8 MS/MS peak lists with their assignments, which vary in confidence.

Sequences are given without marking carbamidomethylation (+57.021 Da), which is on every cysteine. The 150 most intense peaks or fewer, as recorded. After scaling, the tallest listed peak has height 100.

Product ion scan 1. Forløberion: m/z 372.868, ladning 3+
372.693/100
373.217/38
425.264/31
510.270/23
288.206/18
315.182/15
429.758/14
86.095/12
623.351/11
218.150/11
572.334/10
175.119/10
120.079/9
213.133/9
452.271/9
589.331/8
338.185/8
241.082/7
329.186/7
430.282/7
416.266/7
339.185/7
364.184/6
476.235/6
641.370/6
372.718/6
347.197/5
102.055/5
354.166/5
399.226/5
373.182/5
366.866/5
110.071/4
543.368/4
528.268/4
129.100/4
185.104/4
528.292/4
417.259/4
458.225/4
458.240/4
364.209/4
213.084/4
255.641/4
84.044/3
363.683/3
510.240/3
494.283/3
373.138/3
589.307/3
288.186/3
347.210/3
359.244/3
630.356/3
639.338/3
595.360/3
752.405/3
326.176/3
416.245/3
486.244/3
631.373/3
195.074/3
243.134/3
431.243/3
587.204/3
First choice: EELRLEEAK
Chance of being right: 99%
What each peak is: Imm-E-H2O at 84.044, Imm-L/I at 86.095, a1 at 102.055, y2 at 218.150, b2-H2O at 241.082, b4-H2O++ at 255.641, y3-H2O at 329.186, y3 at 347.197, b3-H2O at 354.166, y6-H2O++ at 364.209, precursor-H2O+++ at 366.866, y7++ at 429.758, y4-H2O at 458.225, y4 at 476.235, y8++ at 494.283, b4-H2O at 510.270, b4 at 528.268, y5 at 589.331, b5-H2O at 623.351, b5 at 641.370, b6-H2O at 752.405

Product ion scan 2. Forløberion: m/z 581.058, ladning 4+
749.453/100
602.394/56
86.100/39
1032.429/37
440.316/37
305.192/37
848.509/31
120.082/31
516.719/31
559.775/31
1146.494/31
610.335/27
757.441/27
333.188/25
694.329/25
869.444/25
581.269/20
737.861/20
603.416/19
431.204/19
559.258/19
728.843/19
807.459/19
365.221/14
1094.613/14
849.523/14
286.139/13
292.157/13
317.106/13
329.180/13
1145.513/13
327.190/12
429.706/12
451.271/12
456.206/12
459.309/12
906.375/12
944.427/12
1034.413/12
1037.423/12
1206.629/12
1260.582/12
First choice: [-17.0265]-QKPGHPECDILTNVFAILSAK
Chance of being right: 90%
What each peak is: Imm-L/I at 86.100, Imm-F at 120.082, b9++ at 516.719, y6 at 602.394, b13-NH3++ at 728.843, y7 at 749.453, b9 at 1032.429, b10 at 1145.513

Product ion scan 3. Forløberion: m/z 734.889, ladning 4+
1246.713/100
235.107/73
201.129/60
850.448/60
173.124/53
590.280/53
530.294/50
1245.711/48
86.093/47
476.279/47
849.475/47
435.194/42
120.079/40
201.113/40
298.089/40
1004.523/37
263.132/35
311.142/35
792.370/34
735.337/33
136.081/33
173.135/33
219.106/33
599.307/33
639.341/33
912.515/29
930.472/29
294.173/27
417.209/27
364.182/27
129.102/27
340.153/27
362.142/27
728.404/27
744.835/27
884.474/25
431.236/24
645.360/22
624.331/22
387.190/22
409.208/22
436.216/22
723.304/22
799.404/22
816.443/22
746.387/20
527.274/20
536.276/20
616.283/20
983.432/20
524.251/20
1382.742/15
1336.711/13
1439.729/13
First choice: TVYALPTIAFAFVCHPSVLPIYSELK
Chance of being right: 90%
What each peak is: Imm-F at 120.079, y1-H2O at 129.102, b3 at 364.182, b4-H2O at 417.209, y4 at 476.279, b5-H2O at 530.294, int. PIYSE at 590.280, y5 at 639.341, b6 at 645.360, b7-H2O at 728.404, y7 at 849.475, b9-H2O at 912.515, y16++ at 930.472, y11 at 1245.711, y12 at 1382.742

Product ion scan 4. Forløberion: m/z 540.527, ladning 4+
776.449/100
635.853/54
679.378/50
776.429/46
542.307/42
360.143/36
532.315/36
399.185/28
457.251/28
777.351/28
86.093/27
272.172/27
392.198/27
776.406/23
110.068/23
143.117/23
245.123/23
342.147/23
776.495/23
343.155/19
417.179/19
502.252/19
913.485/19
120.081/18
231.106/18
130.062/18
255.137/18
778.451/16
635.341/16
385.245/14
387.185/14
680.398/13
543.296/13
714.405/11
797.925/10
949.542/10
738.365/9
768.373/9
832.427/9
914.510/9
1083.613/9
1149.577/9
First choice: EFTGIDNLWGIHPFFIPR
Chance of being right: 90%
What each peak is: Imm-H at 110.068, Imm-F at 120.081, y2 at 272.172, int. TGID at 387.185, int. PFF at 392.198, b4-H2O at 417.179, y7++ at 457.251, y4 at 532.315, y9++ at 542.307, y10++ at 635.341, y6 at 776.449, b7 at 777.351, y13-NH3++ at 797.925, y9 at 1083.613

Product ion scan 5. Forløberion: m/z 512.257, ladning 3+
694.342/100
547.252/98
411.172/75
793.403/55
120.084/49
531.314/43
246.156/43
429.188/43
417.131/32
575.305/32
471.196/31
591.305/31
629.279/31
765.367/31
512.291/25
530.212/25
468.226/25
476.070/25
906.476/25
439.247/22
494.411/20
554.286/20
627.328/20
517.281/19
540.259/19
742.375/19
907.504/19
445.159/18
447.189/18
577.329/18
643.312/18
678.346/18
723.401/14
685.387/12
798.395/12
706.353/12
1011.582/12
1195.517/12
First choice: VDDDALLVFWDAR
Chance of being right: 90%
What each peak is: y2 at 246.156, b4 at 445.159, y4 at 547.252, b6 at 629.279, y5 at 694.342, b7 at 742.375, y6 at 793.403, y7 at 906.476

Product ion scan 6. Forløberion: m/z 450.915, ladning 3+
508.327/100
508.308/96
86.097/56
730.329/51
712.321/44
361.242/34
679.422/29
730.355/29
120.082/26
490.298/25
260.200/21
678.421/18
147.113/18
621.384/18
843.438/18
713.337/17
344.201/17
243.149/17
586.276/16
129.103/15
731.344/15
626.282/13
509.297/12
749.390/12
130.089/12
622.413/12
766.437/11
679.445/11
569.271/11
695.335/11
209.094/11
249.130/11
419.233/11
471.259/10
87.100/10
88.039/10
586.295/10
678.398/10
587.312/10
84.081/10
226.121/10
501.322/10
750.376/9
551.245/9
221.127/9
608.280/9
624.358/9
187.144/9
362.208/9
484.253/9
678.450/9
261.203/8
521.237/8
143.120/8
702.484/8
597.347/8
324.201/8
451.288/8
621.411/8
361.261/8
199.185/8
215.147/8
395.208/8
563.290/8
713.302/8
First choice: NKVEDSGIFTIK
Chance of being right: 99%
What each peak is: Imm-K-NH3 at 84.081, Imm-L/I at 86.097, Imm-L/I isotope at 87.100, Imm-D at 88.039, Imm-F at 120.082, y1-H2O at 129.103, y1-NH3 at 130.089, y1 at 147.113, a2 at 215.147, b2-NH3 at 226.121, b2 at 243.149, y2 at 260.200, y2 isotope at 261.203, b3-H2O at 324.201, int. IFT-H2O at 344.201, y3 at 361.242, int. IFT at 362.208, int. GIFT at 419.233, b4 at 471.259, y4-H2O at 490.298, y4 at 508.308, b5 at 586.276, y6 at 678.421, b7-H2O at 712.321, b7-NH3 at 713.302, b7 at 730.329, b8 at 843.438

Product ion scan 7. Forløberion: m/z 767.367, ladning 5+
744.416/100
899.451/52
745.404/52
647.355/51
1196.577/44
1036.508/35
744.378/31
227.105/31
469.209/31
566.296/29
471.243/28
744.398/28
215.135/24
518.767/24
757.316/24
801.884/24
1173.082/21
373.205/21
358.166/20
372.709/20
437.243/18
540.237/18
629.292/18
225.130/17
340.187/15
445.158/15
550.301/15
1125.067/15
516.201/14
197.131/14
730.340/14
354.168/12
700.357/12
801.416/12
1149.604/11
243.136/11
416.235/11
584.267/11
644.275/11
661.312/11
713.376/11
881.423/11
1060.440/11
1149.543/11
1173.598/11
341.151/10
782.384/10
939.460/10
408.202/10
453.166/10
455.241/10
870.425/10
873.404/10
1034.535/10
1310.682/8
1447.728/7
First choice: EIEDAAQFATADPEPPLEELGYHIYSSDPPFEVR
Chance of being right: 60%
What each peak is: b2 at 243.136, int. PLE at 340.187, b3-H2O at 354.168, int. IED at 358.166, y6++ at 372.709, int. EPPL at 437.243, int. YSSD at 453.166, b5-H2O at 540.237, y4 at 550.301, y5 at 647.355, y6 at 744.398, y20+++ at 782.384, y20++ at 1173.082, y10 at 1196.577

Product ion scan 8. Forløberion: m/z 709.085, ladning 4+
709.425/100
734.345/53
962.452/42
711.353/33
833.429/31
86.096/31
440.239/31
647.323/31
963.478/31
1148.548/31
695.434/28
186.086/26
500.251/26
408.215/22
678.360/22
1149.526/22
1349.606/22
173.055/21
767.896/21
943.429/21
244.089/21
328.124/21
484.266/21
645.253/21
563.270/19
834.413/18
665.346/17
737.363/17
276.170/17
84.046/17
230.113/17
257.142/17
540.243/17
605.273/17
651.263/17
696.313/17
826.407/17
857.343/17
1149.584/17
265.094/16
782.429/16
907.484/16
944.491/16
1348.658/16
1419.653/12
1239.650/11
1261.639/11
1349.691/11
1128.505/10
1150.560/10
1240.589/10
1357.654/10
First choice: DGACSVPGVTENLGQSLWEVSESHFK
Chance of being right: 90%
What each peak is: Imm-L/I at 86.096, b2 at 173.055, b3 at 244.089, y2-H2O at 276.170, y7-H2O++ at 408.215, y5 at 647.323, y6 at 734.345, y7 at 833.429, y8 at 962.452, y9 at 1148.548, y10 at 1261.639, y11 at 1348.658

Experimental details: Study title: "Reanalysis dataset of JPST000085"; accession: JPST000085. Material from Homo sapiens was analysed. Deep single-shot proteome profiling of a human induced pluripotent stem cell line using a two-meter monolithic silica C18 capillary column without prefractionation. There are no experimental groups; runs appear to be repeated analyses of three samples. Digestion of the proteins employed trypsin. The instrument in this experiment was TripleTOF 5600.